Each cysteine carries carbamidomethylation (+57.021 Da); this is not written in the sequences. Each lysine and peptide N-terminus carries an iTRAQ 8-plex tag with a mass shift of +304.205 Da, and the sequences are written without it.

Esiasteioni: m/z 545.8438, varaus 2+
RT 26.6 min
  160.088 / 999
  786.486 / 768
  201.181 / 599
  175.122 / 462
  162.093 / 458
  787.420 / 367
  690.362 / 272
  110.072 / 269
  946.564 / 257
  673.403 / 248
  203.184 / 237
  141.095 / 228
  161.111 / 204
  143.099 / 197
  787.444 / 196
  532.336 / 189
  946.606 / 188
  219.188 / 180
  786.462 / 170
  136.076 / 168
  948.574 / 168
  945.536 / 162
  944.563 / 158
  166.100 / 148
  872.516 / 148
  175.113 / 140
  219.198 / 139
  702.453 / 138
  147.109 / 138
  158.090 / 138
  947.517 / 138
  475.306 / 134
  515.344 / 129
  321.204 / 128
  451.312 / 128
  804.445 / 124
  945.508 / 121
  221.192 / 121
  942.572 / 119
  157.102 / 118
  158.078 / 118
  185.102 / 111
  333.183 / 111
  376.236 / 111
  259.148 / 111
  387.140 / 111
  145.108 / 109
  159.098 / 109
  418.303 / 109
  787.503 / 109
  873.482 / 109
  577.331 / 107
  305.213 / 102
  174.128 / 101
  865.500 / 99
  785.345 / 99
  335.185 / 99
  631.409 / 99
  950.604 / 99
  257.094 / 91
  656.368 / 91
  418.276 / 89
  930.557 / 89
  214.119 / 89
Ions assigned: 158.090 [y1-NH3]; 175.122 [y1]; 305.213 [whole tag]; 418.303 [b1]; 532.336 [b2]; 631.409 [b3]; 656.368 [y6-NH3]; 673.403 [y6]; 702.453 [b4]
Call: LNVALTR (fairly high, 90%)
PTMs: only the fixed ones
Chemical formula: C41[13C]7H87N14[15N]O13
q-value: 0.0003
Order taken from the database: L5-T6

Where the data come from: The sample analysed here came from Mus musculus. Experimental condition: material: cultured fibroblast cells; time: 24 h treatment; medium: DMEM with 10% fetal bovine serum; mixed in run: normal NIH-3T3 and Ras-transformed NIH-3T3 cells treated with vehicle (DMSO), geldanamycin, PU-H71 or pochoxime A. The protein sample was treated with trypsin for digestion. Run on TripleTOF 5600.